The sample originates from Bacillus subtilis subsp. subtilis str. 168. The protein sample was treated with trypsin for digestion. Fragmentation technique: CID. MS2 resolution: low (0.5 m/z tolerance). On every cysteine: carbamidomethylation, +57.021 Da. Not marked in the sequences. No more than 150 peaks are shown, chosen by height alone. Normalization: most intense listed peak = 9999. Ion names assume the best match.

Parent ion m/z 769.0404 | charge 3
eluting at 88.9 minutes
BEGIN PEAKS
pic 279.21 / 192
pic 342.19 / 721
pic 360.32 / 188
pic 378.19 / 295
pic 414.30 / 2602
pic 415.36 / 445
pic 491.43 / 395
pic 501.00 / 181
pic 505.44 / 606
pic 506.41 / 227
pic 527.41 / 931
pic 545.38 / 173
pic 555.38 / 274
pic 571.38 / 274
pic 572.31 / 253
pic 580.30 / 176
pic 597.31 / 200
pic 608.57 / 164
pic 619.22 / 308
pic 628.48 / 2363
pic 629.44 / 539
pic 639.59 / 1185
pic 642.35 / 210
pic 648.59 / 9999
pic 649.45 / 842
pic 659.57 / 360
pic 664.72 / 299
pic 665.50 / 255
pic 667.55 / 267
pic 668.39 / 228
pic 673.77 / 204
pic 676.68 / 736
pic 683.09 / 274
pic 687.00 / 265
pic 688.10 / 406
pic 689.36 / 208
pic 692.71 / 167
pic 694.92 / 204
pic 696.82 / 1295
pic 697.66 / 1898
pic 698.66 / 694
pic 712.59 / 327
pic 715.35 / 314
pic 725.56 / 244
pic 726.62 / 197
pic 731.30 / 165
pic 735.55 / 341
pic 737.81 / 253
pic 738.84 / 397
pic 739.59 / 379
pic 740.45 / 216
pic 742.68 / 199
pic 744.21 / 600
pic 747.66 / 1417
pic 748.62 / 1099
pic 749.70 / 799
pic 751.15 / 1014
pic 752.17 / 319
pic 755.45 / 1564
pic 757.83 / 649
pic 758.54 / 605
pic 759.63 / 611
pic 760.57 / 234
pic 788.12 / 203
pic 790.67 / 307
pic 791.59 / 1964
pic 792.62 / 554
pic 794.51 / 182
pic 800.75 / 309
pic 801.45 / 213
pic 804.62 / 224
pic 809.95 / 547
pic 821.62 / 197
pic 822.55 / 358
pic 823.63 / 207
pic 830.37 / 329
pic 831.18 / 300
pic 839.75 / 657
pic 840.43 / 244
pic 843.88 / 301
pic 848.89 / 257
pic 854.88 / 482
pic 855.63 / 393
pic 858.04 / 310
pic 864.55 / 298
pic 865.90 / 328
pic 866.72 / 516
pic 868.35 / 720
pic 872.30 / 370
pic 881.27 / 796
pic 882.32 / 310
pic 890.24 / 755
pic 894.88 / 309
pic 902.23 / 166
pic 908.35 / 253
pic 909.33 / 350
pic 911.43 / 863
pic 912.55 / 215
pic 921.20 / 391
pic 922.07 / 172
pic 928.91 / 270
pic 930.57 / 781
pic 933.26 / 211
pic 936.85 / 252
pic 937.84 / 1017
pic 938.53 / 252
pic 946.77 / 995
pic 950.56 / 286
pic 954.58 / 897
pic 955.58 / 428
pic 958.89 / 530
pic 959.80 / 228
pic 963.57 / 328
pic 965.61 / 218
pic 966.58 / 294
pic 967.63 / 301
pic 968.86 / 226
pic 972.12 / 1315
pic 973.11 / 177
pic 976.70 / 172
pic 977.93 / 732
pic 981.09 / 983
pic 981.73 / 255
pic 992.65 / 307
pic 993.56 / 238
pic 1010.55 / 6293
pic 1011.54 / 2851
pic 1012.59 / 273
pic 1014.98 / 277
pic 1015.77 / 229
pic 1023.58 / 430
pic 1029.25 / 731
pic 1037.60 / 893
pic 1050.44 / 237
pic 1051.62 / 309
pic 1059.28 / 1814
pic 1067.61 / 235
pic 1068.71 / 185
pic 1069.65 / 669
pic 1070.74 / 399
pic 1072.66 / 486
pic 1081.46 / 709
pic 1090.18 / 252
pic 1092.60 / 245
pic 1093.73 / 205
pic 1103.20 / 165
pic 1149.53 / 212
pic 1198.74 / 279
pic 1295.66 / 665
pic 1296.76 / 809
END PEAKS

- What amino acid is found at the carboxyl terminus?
  Lysine, symbol K.

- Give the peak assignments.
  648.59 -> y11++ | 1010.55 -> b9 | 1011.54 -> b9 13C | 414.30 -> y4 | 628.48 -> y6 | 791.59 -> y7 | 1059.28 -> y18++ | 639.59 -> y11-H2O++ | 946.77 -> b16++ | 527.41 -> y5 | 954.58 -> y8 | 911.43 -> b8 | 1069.65 -> y9 | 1295.66 -> y11 | 792.62 -> y7 13C | 629.44 -> y6 13C | 415.36 -> y4 13C | 955.58 -> y8 13C | 1070.74 -> y9 13C | 1198.74 -> y10 | 912.55 -> b8 13C | 597.31 -> b5

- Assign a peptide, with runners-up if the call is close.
  1. TSYNMKGEVPEDYYTIPLGK (prob. 99%)

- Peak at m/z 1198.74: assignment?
  The peak at m/z 1198.74 is assigned to y10, which represents the last 10 residues (EDYYTIPLGK), charge 1+.